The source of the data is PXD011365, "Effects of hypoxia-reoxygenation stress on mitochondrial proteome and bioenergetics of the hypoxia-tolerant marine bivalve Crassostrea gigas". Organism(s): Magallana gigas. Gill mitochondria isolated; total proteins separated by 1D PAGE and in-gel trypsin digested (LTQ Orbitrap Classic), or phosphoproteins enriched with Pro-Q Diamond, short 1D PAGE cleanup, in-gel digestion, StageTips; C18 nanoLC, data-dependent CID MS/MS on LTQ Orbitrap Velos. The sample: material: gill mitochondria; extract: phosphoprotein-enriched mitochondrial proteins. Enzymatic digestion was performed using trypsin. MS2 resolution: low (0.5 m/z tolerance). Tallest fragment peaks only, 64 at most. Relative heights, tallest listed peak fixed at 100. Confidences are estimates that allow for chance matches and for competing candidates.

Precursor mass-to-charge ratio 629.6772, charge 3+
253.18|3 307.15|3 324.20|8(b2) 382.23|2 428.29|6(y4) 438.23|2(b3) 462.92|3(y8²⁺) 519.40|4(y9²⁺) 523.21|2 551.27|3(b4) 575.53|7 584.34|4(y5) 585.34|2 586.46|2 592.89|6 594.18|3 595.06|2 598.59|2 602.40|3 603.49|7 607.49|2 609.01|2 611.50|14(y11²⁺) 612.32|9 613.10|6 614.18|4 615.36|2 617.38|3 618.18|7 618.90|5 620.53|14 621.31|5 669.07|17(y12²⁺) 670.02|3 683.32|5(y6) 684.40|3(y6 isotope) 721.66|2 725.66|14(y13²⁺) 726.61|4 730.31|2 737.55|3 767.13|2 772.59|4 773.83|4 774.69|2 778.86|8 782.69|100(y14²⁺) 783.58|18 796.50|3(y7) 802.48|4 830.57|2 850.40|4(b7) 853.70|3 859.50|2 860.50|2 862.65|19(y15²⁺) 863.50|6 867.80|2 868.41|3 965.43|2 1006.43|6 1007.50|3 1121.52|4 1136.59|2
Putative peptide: YC(cam)NLDAILQLVRPPSK (secure)
PTMs: carbamidomethylation on C2; Elemental formula: C84H139N23O24S; Theoretical neutral mass: 1886.0084 Da; Error: +0.7 ppm; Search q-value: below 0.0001; Residues the ladder does not order: A6-I7, P13-K16